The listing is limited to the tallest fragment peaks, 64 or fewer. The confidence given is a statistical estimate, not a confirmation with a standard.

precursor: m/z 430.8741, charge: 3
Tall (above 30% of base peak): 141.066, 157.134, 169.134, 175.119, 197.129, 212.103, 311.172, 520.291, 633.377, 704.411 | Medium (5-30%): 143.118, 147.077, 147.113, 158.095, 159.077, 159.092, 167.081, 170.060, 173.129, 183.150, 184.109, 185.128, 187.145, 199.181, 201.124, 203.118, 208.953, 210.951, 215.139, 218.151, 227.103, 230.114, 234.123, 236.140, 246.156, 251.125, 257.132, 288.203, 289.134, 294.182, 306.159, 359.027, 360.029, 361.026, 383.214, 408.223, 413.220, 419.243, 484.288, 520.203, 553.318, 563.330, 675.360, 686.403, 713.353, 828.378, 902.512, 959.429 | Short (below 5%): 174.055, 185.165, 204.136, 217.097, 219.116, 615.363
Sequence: AIFMDC[Carbamidomethyl]GIHAR
Posterior probability: 0.99
PTMs: carbamidomethylation on C6 | Elemental formula: C55H87N17O15S2 | Calculated mass: 1289.6009 Da | Precursor mass error: -0.3 ppm | Matched intensity: 19% | Bond coverage: 7 of 10 | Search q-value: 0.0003 | Source protein: Mast cell carboxypeptidase A (Cpa3, P21961) | Position in protein: 163-173 | Organism: Rattus norvegicus | Observed mass: 1289.600 Da
Peak assignments: {"157.13": "a2", "175.12": "y1", "828.38": "y7", "185.13": "b2", "713.35": "y6", "383.21": "y3", "553.32": "y5", "158.10": "y1-17", "246.16": "y2"}
Probable second peptide in the scan: GTALTLMR (2+, m/z 431.74): b2 159.08, b3 230.11, y2 306.16, y3 419.24, y4 520.29, y5 633.38, y6 704.41

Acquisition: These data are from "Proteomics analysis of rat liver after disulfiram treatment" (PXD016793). Organism(s): Rattus norvegicus. Sample conditions: strain: Sprague-Dawley; material: liver; treatment: disulfiram; dose: 100 mg/kg body weight; medium: standard diet; time: 12 weeks. Enzyme: trypsin. The instrument in this experiment was Q Exactive; ions were fragmented by HCD.